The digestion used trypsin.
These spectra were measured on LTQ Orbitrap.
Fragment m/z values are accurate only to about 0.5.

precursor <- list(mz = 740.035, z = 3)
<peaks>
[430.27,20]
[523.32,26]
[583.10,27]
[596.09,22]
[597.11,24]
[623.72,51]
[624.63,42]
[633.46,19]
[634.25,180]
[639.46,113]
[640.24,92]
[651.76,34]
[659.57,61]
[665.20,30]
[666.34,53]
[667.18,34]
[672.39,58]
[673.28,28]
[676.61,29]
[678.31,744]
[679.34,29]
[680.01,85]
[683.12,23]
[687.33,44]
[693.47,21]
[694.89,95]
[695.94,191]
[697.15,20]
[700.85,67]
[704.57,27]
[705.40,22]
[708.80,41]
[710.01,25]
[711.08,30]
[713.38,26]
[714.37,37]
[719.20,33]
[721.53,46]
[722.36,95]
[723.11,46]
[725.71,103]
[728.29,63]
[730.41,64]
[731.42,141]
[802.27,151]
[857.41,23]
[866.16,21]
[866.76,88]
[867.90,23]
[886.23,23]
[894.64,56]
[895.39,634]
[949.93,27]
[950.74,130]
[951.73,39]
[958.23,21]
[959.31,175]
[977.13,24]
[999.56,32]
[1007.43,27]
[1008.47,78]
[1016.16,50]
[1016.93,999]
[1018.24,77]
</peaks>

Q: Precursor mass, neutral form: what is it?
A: That works out to 2217.083 Da: (m/z − 1.00728) × 3.

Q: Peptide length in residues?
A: Number of residues: 22.

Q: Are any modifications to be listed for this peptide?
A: Negative.

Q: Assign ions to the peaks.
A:
694.89 y14(2+)
866.76 y17(2+)
895.39 y18(2+)
959.31 y19(2+)
1016.93 y20(2+)
430.27 b4
731.42 b7
639.46 b19(3+)
634.25 b13-H2O(2+) or y19-NH3(3+)
802.27 y16(2+) or a8

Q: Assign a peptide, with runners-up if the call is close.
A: SVDQGEDVAAGKQSSAKQEGVK - confident

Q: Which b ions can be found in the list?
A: b4, b7 and b19.

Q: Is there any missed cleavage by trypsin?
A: Number missed: 2, directly after K12 and K17.